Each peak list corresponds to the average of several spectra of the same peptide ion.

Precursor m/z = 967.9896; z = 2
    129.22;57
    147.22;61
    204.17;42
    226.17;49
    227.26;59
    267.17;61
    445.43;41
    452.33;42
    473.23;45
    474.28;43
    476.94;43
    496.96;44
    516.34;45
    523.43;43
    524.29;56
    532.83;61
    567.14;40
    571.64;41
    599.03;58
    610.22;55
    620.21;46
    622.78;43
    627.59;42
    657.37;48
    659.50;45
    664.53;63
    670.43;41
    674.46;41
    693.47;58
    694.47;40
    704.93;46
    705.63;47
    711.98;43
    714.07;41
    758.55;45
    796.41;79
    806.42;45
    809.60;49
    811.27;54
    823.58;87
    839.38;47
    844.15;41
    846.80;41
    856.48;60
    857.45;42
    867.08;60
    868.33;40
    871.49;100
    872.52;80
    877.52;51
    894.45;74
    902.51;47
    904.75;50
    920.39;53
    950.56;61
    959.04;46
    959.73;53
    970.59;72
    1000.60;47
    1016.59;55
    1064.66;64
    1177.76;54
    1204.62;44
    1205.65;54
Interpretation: EHGFSSLIVAAPGHEVER, very likely, 90%
Mods: none
Bond coverage: 6 of 17
Residues the ladder does not order: E1-H2, G3-L7, P12-R18
Peak annotations:
    129.22;57 = ?
    147.22;61 = ?
    204.17;42 = ?
    226.17;49 = ?
    227.26;59 = ?
    267.17;61 = b2
    445.43;41 = ?
    452.33;42 = ?
    473.23;45 = ?
    474.28;43 = ?
    476.94;43 = ?
    496.96;44 = ?
    516.34;45 = ?
    523.43;43 = ?
    524.29;56 = ?
    532.83;61 = y10++
    567.14;40 = ?
    571.64;41 = ?
    599.03;58 = ?
    610.22;55 = ?
    620.21;46 = ?
    622.78;43 = ?
    627.59;42 = ?
    657.37;48 = ?
    659.50;45 = ?
    664.53;63 = ?
    670.43;41 = ?
    674.46;41 = ?
    693.47;58 = ?
    694.47;40 = ?
    704.93;46 = ?
    705.63;47 = ?
    711.98;43 = ?
    714.07;41 = ?
    758.55;45 = b7
    796.41;79 = ?
    806.42;45 = ?
    809.60;49 = ?
    811.27;54 = ?
    823.58;87 = y7
    839.38;47 = ?
    844.15;41 = ?
    846.80;41 = ?
    856.48;60 = ?
    857.45;42 = ?
    867.08;60 = ?
    868.33;40 = ?
    871.49;100 = b8
    872.52;80 = ?
    877.52;51 = ?
    894.45;74 = y8
    902.51;47 = ?
    904.75;50 = ?
    920.39;53 = ?
    950.56;61 = ?
    959.04;46 = parent-H2O++
    959.73;53 = ?
    970.59;72 = b9
    1000.60;47 = ?
    1016.59;55 = ?
    1064.66;64 = y10
    1177.76;54 = y11
    1204.62;44 = ?
    1205.65;54 = ?

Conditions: This one is from Zea mays. The fragmentation method was HCD. The fragment scans are low resolution (about ±0.5 m/z).